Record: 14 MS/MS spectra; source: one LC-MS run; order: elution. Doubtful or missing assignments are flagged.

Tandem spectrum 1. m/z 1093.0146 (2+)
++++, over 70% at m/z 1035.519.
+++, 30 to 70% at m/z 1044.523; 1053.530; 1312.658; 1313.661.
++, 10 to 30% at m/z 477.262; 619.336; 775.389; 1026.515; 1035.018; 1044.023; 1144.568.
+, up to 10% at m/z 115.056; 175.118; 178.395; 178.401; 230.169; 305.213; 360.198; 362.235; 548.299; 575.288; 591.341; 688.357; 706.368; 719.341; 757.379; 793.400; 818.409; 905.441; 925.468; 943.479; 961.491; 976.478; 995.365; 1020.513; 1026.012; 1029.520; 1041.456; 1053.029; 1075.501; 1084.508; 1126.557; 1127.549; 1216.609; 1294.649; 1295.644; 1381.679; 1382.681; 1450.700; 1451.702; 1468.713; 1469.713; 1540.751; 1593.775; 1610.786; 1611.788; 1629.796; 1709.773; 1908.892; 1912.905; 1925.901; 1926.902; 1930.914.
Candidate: [+304.2071]-GDAASS[+79.9663]PAPAASVGSSQGGAR
Posterior probability: 99%
Identified fragments: 175.118 y1 | 305.213 intact tag | 360.198 y4 | 362.235 b1 | 477.262 b2 | 548.299 b3 | 575.288 y6 | 591.341 a4 | 619.336 b4 | 688.357 b5-H2O | 706.368 b5 | 719.341 y8 | 775.389 b6-H3PO4 | 818.409 y9 | 905.441 y10 | 943.479 b8-H3PO4 | 976.478 y11 | 1041.456 b8 | 1044.023 precursor-H3PO4^2 | 1084.508 precursor-NH3^2 | 1126.557 y13-H2O | 1127.549 y13-NH3 | 1144.568 y13 | 1294.649 y15-H2O | 1312.658 y15 | 1313.661 y15 M+1 | 1381.679 y16-H3PO4 | 1382.681 y16-H3PO4 M+1 | 1468.713 y17-H3PO4 | 1610.786 y19-H3PO4

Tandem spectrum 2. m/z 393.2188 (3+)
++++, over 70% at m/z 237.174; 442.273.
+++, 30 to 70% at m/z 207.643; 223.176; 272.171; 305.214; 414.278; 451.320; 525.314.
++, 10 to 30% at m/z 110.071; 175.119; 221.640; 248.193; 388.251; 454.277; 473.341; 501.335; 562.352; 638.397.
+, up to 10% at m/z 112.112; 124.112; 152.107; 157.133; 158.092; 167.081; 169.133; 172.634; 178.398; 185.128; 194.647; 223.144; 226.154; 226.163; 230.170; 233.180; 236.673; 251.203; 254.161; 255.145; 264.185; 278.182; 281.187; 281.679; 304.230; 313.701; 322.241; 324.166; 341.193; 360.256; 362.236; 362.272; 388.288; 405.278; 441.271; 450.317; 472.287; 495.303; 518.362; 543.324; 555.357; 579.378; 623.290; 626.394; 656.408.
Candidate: [+304.2071]-HIALS[+79.9663]PR
Posterior probability: 85%
Not ruled out: [+304.2071]-HLALS[+79.9663]PR (prob. 10%)
Mass alone cannot separate the I and L versions.
Identified fragments for the first candidate: 110.071 imm H | 157.133 int(IA-CO) | 158.092 y1-NH3 | 175.119 y1 | 185.128 int(IA) | 221.640 b1^2 | 254.161 y2-H2O | 255.145 y2-NH3 | 272.171 y2 | 278.182 b2^2 | 305.214 intact tag | 313.701 b3^2 | 341.193 y3-H3PO4 | 414.278 a1 | 442.273 b1 | 454.277 y4-H3PO4 | 525.314 y5-H3PO4 | 555.357 b2 | 623.290 y5 | 626.394 b3 | 638.397 y6-H3PO4

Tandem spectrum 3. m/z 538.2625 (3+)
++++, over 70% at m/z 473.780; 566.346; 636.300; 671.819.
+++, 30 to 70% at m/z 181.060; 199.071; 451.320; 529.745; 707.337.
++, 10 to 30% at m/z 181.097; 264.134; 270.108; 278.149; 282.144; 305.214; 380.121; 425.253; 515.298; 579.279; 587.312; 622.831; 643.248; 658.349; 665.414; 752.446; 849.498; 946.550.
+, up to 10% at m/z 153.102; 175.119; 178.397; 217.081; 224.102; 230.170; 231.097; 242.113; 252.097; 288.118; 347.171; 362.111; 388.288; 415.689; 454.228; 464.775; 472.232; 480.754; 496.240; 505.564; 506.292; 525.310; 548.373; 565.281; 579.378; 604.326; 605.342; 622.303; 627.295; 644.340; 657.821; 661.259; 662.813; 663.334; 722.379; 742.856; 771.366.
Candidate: [+42.0106]-SSAPTT[+79.9663]PPSVDK[+304.2071]
Posterior probability: 98%
Identified fragments: 199.071 b2-H2O | 217.081 b2 | 264.134 int(PPS-H2O) | 270.108 b3-H2O | 282.144 int(PPS) | 288.118 b3 | 305.214 intact tag | 362.111 int(PTT[+79.9663]-H2O) | 380.121 int(PTT[+79.9663]) | 425.253 y5^2 | 451.320 y1 | 464.775 y6-H2O^2 | 473.780 y6^2 | 496.240 int(PPSVD) | 515.298 y7-H3PO4^2 | 566.346 y2 | 661.259 int(PTT[+79.9663]PPS) | 663.334 y9^2 | 665.414 y3 | 752.446 y4 | 849.498 y5 | 946.550 y6

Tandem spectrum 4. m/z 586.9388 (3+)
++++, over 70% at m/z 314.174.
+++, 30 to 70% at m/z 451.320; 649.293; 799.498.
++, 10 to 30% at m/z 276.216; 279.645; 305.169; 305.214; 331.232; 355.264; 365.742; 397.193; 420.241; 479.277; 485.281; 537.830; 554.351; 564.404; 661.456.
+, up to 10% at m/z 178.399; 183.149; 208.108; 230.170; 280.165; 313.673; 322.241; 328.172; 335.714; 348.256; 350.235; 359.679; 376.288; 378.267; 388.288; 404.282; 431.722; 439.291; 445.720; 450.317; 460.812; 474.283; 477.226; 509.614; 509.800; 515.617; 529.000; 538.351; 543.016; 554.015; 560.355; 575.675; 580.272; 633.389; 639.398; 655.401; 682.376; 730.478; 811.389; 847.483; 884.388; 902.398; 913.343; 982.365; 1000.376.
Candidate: [+304.2071]-DC[+57.0215]S[+79.9663]PSS[+79.9663]PLK[+304.2071]
Posterior probability: 90%
Not ruled out: [+304.2071]-DC[+57.0215]S[+79.9663]PS[+79.9663]SPLK[+304.2071] (prob. 5%)
Positional isomers that this scan does not fully resolve.
Identified fragments for the first candidate: 305.214 intact tag | 331.232 y3^2 | 365.742 y4-H3PO4^2 | 420.241 b1 | 451.320 y1 | 564.404 y2 | 580.272 b2 | 649.293 b3-H3PO4 | 661.456 y3 | 730.478 y4-H3PO4 | 913.343 b5-H2O | 1000.376 b6-H3PO4

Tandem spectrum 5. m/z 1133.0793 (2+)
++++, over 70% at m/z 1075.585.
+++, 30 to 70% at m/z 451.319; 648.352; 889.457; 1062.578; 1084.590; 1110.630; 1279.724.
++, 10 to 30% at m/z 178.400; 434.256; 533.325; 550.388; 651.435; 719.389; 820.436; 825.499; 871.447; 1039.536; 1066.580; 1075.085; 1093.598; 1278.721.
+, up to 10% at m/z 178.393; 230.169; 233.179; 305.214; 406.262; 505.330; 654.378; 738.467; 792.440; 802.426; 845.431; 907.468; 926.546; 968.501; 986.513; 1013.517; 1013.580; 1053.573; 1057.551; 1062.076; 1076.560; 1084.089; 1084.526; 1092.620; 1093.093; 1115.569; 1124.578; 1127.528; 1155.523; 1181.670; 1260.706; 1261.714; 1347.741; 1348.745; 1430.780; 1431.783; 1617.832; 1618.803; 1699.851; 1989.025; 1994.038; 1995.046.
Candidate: [+304.2071]-EVDATS[+79.9663]PAPSTSSTVK[+304.2071]
Posterior probability: 99%
Identified fragments: 305.214 intact tag | 406.262 a1 | 434.256 b1 | 451.319 y1 | 505.330 a2 | 533.325 b2 | 550.388 y2 | 648.352 b3 | 651.435 y3 | 719.389 b4 | 738.467 y4 | 792.440 a5 | 802.426 b5-H2O | 820.436 b5 | 825.499 y5 | 889.457 b6-H3PO4 | 926.546 y6 | 986.513 b7-H3PO4 | 1013.580 y7 | 1057.551 b8-H3PO4 | 1084.089 precursor-H3PO4^2 | 1092.620 y8-H2O | 1093.598 y8-NH3 | 1110.630 y8 | 1127.528 a8 | 1155.523 b8 | 1181.670 y9 | 1260.706 y10-H2O | 1261.714 y10-H2O M+1 | 1278.721 y10 | 1279.724 y10 M+1 | 1347.741 y11-H3PO4 | 1348.745 y11-H3PO4 M+1

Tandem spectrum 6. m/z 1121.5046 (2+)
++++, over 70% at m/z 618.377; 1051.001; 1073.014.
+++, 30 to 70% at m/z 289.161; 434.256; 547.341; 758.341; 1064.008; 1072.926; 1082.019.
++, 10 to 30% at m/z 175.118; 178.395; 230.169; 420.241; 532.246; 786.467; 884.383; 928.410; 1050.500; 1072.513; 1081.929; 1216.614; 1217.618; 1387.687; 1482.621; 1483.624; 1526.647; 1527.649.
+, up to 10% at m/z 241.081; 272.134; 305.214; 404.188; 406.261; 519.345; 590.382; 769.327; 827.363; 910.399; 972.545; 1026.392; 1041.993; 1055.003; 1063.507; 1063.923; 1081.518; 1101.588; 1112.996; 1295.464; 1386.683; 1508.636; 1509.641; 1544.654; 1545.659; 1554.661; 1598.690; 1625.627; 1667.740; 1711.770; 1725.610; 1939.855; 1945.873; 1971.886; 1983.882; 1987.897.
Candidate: [+304.2071]-ELAPAWEDTS[+79.9663]PEQDNR
Posterior probability: 98%
Identified fragments: 175.118 y1 | 272.134 y2-NH3 | 289.161 y2 | 305.214 intact tag | 404.188 y3 | 406.261 a1 | 434.256 b1 | 519.345 a2 | 532.246 y4 | 547.341 b2 | 590.382 a3 | 618.377 b3 | 758.341 y6 | 786.467 b5 | 827.363 y7-H3PO4 | 928.410 y8-H3PO4 | 972.545 b6 | 1026.392 y8 | 1072.513 precursor-H3PO4^2 | 1101.588 b7 | 1112.996 precursor-NH3^2 | 1216.614 b8 | 1217.618 b8 M+1 | 1386.683 b10-H3PO4 | 1387.687 b10-H3PO4 M+1 | 1526.647 y13-H3PO4 | 1527.649 y13-H3PO4 M+1

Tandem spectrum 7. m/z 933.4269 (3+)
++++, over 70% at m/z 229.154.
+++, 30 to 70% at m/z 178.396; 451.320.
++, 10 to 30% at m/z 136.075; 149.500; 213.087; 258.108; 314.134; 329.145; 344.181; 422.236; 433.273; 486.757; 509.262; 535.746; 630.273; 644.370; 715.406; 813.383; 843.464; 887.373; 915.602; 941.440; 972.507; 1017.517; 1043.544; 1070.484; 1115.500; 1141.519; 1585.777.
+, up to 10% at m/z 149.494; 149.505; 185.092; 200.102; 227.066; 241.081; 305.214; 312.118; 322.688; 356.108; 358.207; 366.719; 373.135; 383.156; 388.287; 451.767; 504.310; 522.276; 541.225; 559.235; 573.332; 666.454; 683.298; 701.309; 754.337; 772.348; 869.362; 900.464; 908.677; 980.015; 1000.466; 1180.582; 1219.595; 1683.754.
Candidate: [+304.2071]-QAS[+79.9663]AAQEAQEDGLPDTSSAAAADPL
Posterior probability: 90%
Identified fragments: 185.092 int(PD-CO) | 200.102 int(AQ) | 213.087 int(PD) | 229.154 y2 | 258.108 int(QE) | 305.214 intact tag | 314.134 int(PDT) | 329.145 int(AQE) | 344.181 y3 | 373.135 int(QED) | 433.273 b1 | 504.310 b2 | 559.235 int(PDTSSA) | 573.332 b3-H3PO4 | 644.370 b4-H3PO4 | 715.406 b5-H3PO4 | 813.383 b5 | 843.464 b6-H3PO4 | 941.440 b6 | 972.507 b7-H3PO4 | 1000.466 y11-H2O | 1043.544 b8-H3PO4 | 1070.484 b7 | 1141.519 b8 | 1585.777 b13-H3PO4 | 1683.754 b13

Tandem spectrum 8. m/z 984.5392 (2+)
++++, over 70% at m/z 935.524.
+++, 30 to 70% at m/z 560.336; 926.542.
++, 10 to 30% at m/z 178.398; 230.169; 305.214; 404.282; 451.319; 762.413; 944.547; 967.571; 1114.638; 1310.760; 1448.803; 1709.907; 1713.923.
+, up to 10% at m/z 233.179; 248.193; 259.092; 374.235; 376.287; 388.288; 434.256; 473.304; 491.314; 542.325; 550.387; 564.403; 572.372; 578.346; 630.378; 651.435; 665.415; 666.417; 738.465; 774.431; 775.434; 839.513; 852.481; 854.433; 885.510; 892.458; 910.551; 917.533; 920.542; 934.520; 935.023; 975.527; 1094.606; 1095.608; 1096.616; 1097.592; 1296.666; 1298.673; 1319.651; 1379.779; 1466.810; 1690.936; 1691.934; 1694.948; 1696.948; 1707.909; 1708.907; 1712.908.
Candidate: [+304.2071]-VSS[+79.9663]PVFGATSSIK[+304.2071]
Posterior probability: 99%
Identified fragments: 305.214 intact tag | 376.287 a1 | 404.282 b1 | 451.319 y1 | 473.304 b2-H2O | 491.314 b2 | 560.336 b3-H3PO4 | 564.403 y2 | 651.435 y3 | 738.465 y4 | 839.513 y5 | 854.433 b5 | 910.551 y6 | 967.571 y7 | 975.527 precursor-H2O^2 | 1114.638 y8 | 1310.760 y10 | 1379.779 y11-H3PO4 | 1466.810 y12-H3PO4

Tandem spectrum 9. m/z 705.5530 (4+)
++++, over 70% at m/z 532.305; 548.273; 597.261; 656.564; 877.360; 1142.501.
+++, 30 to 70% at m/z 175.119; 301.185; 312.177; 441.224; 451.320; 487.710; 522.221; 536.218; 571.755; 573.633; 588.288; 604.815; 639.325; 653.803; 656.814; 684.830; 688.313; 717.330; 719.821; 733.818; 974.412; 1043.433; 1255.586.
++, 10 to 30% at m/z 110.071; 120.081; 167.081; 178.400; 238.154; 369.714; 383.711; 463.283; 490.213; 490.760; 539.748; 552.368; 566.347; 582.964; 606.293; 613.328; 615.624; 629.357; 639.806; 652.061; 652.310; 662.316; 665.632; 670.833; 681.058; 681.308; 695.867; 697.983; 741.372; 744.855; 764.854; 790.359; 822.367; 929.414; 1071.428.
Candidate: [+304.2071]-SAS[+79.9663]PHDVDLC[+57.0215]LVS[+79.9663]PC[+57.0215]EFEHR
Posterior probability: 98%
Identified fragments: 110.071 imm H | 120.081 imm F | 175.119 y1 | 312.177 y2 | 383.711 b5-H3PO4^2 | 441.224 y3 | 463.283 b2 | 487.710 y7^2 | 490.213 b6^2 | 490.760 b7-H3PO4^2 | 522.221 y8-H3PO4^2 | 532.305 b3-H3PO4 | 539.748 b7^2 | 548.273 b8-H3PO4^2 | 571.755 y9-H3PO4^2 | 588.288 y4 | 597.261 b8^2 | 604.815 b9-H3PO4^2 | 629.357 b4-H3PO4 | 653.803 b9^2 | 681.058 precursor-H3PO4^4 | 681.308 precursor-H3PO4^4 M+1 | 684.830 b10-H3PO4^2 | 717.330 y5 | 733.818 b10^2 | 741.372 b11-H3PO4^2 | 764.854 y12-H3PO4^2 | 790.359 b11^2 | 822.367 y13-H3PO4^2 | 877.360 y6 | 929.414 y15-H3PO4^2 | 974.412 y7 | 1043.433 y8-H3PO4 | 1142.501 y9-H3PO4 | 1255.586 y10-H3PO4

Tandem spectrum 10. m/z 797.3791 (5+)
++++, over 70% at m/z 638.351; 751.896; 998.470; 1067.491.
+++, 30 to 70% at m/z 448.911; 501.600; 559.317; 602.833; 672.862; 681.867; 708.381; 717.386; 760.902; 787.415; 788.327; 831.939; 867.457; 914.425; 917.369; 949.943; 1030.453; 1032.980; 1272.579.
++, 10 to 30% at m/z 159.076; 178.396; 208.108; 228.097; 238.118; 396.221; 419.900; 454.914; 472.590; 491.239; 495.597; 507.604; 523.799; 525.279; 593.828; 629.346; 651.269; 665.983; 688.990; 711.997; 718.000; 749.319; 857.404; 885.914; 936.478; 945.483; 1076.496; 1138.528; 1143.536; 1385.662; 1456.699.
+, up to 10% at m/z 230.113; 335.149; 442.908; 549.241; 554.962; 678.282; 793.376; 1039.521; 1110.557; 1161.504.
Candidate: [+304.2071]-RSTAPSAAASASASAAASS[+79.9663]PAGGGAEALELLEHC[+57.0215]GVC[+57.0215]R
Posterior probability: 98%
Identified fragments: 159.076 int(SA) | 230.113 int(SAA) | 335.149 y2 | 491.239 y4 | 523.799 b8^2 | 559.317 b9^2 | 593.828 b10-H2O^2 | 602.833 b10^2 | 629.346 b11-H2O^2 | 638.351 b11^2 | 651.269 y5 | 665.983 y19^3 | 672.862 b12-H2O^2 | 681.867 b12^2 | 708.381 b13-H2O^2 | 717.386 b13^2 | 751.896 b14-H2O^2 | 760.902 b14^2 | 787.415 b15-H2O^2 | 788.327 y6 | 793.376 y13^2 | 831.939 b16^2 | 857.404 y15^2 | 867.457 b17^2 | 885.914 y16^2 | 914.425 y17^2 | 917.369 y7 | 945.483 b19-H3PO4^2 | 949.943 y18^2 | 998.470 y19^2 | 1030.453 y8 | 1032.980 y20-H3PO4^2 | 1076.496 y21-H3PO4^2 | 1143.536 y9 | 1272.579 y10 | 1385.662 y11 | 1456.699 y12

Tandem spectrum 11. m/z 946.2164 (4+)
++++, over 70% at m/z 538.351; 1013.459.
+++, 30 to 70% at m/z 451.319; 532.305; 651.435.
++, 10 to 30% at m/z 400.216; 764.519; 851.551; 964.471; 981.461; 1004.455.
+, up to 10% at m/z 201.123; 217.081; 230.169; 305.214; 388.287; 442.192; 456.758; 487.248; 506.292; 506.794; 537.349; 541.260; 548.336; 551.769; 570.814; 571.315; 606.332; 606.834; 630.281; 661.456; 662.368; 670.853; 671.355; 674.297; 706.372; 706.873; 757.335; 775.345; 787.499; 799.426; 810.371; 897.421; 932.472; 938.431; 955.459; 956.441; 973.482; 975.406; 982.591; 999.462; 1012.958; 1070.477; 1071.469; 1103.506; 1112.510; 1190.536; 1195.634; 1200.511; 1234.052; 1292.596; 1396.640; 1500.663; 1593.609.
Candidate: [+304.2071]-SGT[+79.9663]PTQDEM[+15.9949]MDK[+304.2071]PTSSSVDTMSLLSK[+304.2071]
Posterior probability: 50%
Not ruled out: [+304.2071]-SGT[+79.9663]PTQDEMM[+15.9949]DK[+304.2071]PTSSSVDTMSLLSK[+304.2071] (prob. 45%); [+304.2071]-S[+79.9663]GTPTQDEMM[+15.9949]DK[+304.2071]PTSSSVDTMSLLSK[+304.2071] (prob. 5%)
Positional isomers that this scan does not fully resolve.
Identified fragments for the first candidate: 201.123 int(SL) | 217.081 int(DT) | 305.214 intact tag | 442.192 int(PTQD) | 451.319 y1 | 532.305 b3-H3PO4 | 538.351 y2 | 548.336 int(DK[+304.2071]) | 630.281 b3 | 651.435 y3 | 764.519 y4 | 810.371 b5-H2O | 851.551 y5 | 938.431 b6-H2O | 956.441 b6 | 964.471 b12-H3PO4^2 | 973.482 b7-H3PO4 | 982.591 y6 | 1004.455 b12-H2O^2 | 1013.459 b12^2 | 1071.469 b7 | 1103.506 b14-H2O^2 | 1112.510 b14^2 | 1190.536 b16-H2O^2 | 1200.511 b8 | 1234.052 b17-H2O^2 | 1292.596 b18^2 | 1500.663 b22-H2O^2 | 1593.609 b11

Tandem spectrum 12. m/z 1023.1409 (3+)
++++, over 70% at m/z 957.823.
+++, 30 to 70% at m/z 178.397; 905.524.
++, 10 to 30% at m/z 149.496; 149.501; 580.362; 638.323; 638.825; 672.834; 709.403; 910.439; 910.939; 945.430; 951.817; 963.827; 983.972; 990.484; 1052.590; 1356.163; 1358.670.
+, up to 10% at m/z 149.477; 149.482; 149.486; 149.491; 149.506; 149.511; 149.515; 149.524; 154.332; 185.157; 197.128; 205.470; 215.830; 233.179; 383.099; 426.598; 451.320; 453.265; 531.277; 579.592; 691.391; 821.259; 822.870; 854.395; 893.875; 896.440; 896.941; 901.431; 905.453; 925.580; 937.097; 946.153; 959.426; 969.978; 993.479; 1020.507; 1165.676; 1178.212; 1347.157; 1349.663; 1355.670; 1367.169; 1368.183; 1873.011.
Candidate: [+304.2071]-GSC[+57.0215]NLS[+79.9663]RVDS[+79.9663]TTC[+57.0215]LFPVEEK[+304.2071]
Posterior probability: 25%
Not ruled out: [+304.2071]-GS[+79.9663]C[+57.0215]NLSRVDS[+79.9663]TTC[+57.0215]LFPVEEK[+304.2071] (prob. 25%); [+304.2071]-GSC[+57.0215]NLS[+79.9663]RVDSTT[+79.9663]C[+57.0215]LFPVEEK[+304.2071] (prob. 10%); [+304.2071]-GS[+79.9663]C[+57.0215]NLSRVDSTT[+79.9663]C[+57.0215]LFPVEEK[+304.2071] (prob. 10%)
Positional isomers that this scan does not fully resolve.
Identified fragments for the first candidate: 451.320 y1 | 453.265 y5^2 | 531.277 b7-H3PO4^2 | 580.362 y2 | 638.323 b9-H3PO4^2 | 638.825 b9-H3PO4^2 M+1 | 691.391 y3-H2O | 709.403 y3 | 822.870 b12-H3PO4^2 | 905.453 b6-H3PO4 | 905.524 y5 | 959.426 b14-H3PO4^2 | 990.484 precursor-H3PO4^3 | 1052.590 y6 | 1165.676 y7

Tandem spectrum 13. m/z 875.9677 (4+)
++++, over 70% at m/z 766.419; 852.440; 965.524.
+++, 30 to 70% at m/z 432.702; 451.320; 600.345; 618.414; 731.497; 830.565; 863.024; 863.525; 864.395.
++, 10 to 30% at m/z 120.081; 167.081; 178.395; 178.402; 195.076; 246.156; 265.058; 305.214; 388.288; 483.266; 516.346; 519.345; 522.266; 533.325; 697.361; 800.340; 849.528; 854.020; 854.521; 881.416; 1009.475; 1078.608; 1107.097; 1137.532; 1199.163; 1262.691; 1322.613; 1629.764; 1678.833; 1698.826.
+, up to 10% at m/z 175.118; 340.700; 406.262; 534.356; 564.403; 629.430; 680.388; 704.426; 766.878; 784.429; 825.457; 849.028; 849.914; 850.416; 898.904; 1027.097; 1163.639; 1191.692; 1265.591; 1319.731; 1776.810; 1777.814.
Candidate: [+304.2071]-EVFGDLLLTK[+304.2071]PTEASADQLPS[+79.9663]PSQLR
Posterior probability: 90%
Identified fragments: 120.081 imm F | 175.118 y1 | 265.058 int(PS[+79.9663]) | 305.214 intact tag | 406.262 a1 | 432.702 y7^2 | 516.346 int(TK[+304.2071]-H2O) | 533.325 b2 | 534.356 int(TK[+304.2071]) | 600.345 y5 | 680.388 b3 | 766.419 y7-H3PO4 | 852.440 b5 | 854.020 b10-H2O^2 | 854.521 b10-H2O^2 M+1 | 863.024 b10^2 | 863.525 b10^2 M+1 | 864.395 y7 | 965.524 b6 | 1078.608 b7 | 1191.692 b8 | 1262.691 b18^2 | 1678.833 y16-H3PO4 | 1776.810 y16 | 1777.814 y16 M+1

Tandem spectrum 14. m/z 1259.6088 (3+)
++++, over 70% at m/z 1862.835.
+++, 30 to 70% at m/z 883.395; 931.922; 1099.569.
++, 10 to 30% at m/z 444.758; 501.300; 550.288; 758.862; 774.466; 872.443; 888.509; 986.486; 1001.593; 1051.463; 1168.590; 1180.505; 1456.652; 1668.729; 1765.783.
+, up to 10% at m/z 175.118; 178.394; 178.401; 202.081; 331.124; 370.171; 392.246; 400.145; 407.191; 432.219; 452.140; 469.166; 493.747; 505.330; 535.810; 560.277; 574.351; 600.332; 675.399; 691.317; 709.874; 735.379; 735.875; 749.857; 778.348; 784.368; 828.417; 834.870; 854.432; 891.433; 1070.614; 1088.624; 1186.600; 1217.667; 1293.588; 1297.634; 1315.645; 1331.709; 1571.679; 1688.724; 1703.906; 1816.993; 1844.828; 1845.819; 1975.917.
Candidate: [+304.2071]-SIS[+79.9663]TVNLSENSSVVIPPPDYLEC[+57.0215]LSMGAAADR
Posterior probability: 95%
Identified fragments: 175.118 y1 | 202.081 int(NS) | 331.124 int(SEN) | 392.246 b1 | 407.191 int(PPPD) | 432.219 y4 | 505.330 b2 | 560.277 y6 | 574.351 b3-H3PO4 | 675.399 b4-H3PO4 | 691.317 y7 | 774.466 b5-H3PO4 | 778.348 y8 | 834.870 y15^2 | 854.432 b5-H2O | 872.443 b5 | 883.395 y16^2 | 888.509 b6-H3PO4 | 891.433 y9 | 931.922 y17^2 | 986.486 b6 | 1001.593 b7-H3PO4 | 1051.463 y10 | 1088.624 b8-H3PO4 | 1099.569 b7 | 1168.590 b8-H2O | 1180.505 y11 | 1186.600 b8 | 1217.667 b9-H3PO4 | 1293.588 y12 | 1297.634 b9-H2O | 1315.645 b9 | 1331.709 b10-H3PO4 | 1456.652 y13 | 1571.679 y14 | 1668.729 y15 | 1703.906 b14-H3PO4 | 1765.783 y16 | 1816.993 b15-H3PO4 | 1844.828 y17-H2O | 1845.819 y17-NH3 | 1862.835 y17 | 1975.917 y18

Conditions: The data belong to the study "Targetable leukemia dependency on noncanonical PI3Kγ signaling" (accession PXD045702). The material is from Homo sapiens. Experimental condition: extract: phosphopeptide enrichment (Fe-NTA). The proteins underwent trypsin digestion. MS instrument: Orbitrap Fusion Lumos | fragmentation: HCD.